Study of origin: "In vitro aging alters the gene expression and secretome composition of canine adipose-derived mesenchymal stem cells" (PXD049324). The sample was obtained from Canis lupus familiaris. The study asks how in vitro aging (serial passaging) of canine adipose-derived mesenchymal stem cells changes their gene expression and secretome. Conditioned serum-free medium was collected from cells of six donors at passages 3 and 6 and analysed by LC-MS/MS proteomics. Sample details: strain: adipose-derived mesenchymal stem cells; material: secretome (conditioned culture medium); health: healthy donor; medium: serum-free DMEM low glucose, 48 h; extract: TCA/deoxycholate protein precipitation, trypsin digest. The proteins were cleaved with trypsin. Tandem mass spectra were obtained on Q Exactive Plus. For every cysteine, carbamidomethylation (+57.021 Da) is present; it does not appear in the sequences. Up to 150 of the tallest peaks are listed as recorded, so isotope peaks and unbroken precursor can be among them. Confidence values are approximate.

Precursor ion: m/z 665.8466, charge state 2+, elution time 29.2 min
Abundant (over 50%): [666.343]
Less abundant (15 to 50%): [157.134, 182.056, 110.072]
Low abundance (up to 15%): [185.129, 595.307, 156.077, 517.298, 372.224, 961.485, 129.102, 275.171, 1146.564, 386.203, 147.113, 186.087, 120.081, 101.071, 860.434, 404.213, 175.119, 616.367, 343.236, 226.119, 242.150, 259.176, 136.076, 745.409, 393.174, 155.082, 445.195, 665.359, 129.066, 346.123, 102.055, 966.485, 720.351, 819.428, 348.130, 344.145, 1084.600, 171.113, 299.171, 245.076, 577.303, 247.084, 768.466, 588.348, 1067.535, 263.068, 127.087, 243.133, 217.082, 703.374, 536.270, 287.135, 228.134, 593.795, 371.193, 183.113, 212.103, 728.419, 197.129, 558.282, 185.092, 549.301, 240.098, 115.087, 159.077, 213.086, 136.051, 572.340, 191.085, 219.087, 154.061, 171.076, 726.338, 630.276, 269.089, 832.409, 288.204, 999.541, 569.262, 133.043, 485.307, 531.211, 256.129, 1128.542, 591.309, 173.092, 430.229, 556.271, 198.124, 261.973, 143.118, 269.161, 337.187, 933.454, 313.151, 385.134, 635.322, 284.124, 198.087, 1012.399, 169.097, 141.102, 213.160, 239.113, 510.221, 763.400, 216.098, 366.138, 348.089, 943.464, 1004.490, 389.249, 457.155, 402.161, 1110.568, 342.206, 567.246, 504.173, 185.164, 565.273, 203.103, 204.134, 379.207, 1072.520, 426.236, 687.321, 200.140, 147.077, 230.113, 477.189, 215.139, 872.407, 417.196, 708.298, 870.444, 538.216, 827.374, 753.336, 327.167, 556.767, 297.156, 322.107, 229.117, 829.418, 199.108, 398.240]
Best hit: ALGQTDEVLEQK
Confidence in the match: 0.99
Mods: none
Explained intensity: 32%
Backbone bonds with an ion: 10 of 11
Neutral mass: 1329.679 Da
Residues whose order the peaks leave open: A1-L2
Labelled peaks: 101.07 immonium Q, 102.06 immonium E, 129.10 y1-H2O, 147.11 y1, 157.13 a2, 185.13 b2, 242.15 b3, 275.17 y2, 287.14 int GQT, 299.17 int LGQ, 344.15 int DEV, 346.12 int TDE, 371.19 int LEQ, 386.20 y3-H2O, 402.16 int GQTD, 404.21 y3, 445.20 int TDEV, 517.30 y4, 536.27 y9-H2O++, 565.27 y10-NH3++, 569.26 b6-NH3, 616.37 y5, 745.41 y6, 860.43 y7, 961.49 y8, 1072.52 y9-NH3, 1146.56 y10